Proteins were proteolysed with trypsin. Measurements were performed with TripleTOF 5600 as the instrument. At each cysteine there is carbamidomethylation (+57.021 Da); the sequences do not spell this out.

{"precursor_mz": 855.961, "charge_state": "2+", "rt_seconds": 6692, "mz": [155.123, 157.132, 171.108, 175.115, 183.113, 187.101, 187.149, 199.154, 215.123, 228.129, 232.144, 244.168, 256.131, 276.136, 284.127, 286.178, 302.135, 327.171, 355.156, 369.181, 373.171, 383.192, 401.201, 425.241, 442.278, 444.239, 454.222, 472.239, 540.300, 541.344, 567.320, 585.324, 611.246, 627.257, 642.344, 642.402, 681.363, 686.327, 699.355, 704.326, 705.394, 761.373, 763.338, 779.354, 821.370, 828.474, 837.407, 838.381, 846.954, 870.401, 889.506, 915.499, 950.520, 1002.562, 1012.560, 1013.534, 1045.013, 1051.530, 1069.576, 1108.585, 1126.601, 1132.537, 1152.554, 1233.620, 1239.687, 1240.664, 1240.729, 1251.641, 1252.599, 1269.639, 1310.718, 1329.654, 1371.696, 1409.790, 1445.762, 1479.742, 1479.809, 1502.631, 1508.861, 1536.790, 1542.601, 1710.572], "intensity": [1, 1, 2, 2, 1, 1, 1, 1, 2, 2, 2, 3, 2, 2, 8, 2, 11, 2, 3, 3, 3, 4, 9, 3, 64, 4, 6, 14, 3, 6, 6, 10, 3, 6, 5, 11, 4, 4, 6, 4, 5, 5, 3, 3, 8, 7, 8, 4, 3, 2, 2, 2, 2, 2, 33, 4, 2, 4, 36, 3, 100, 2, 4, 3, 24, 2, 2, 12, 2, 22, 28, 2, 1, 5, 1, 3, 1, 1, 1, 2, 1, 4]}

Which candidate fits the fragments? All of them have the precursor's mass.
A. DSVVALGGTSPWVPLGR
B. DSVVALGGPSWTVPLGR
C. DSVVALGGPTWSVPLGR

Option B: DSVVALGGPSWTVPLGR. Counting the matched b and y ions gives 20 for A, 23 for B and 21 for C.

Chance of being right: 0.99
Explained peaks: 232.144 y2+, 284.127 b3-H2O+, 286.178 int(SVV), 302.135 b3+, 383.192 b4-H2O+, 401.201 b4+, 442.278 y4+, 454.222 b5-H2O+, 472.239 b5+, 541.344 y5+, 567.320 b6-H2O+, 585.324 b6+, 642.344 b7+, 642.402 y6+, 681.363 b8-H2O+, 699.355 b8+, 705.394 y14++, 828.474 y7+, 846.954 precursor-H2O++, 915.499 y8+, 1012.560 y9+, 1051.530 b11-H2O+, 1069.576 y10+, 1108.585 y11-H2O+, 1126.601 y11+, 1152.554 b12-H2O+, 1239.687 y12+, 1251.641 b13-H2O+, 1269.639 b13+, 1310.718 y13+, 1409.790 y14+, 1479.809 b15+, 1508.861 y15+, 1536.790 b16+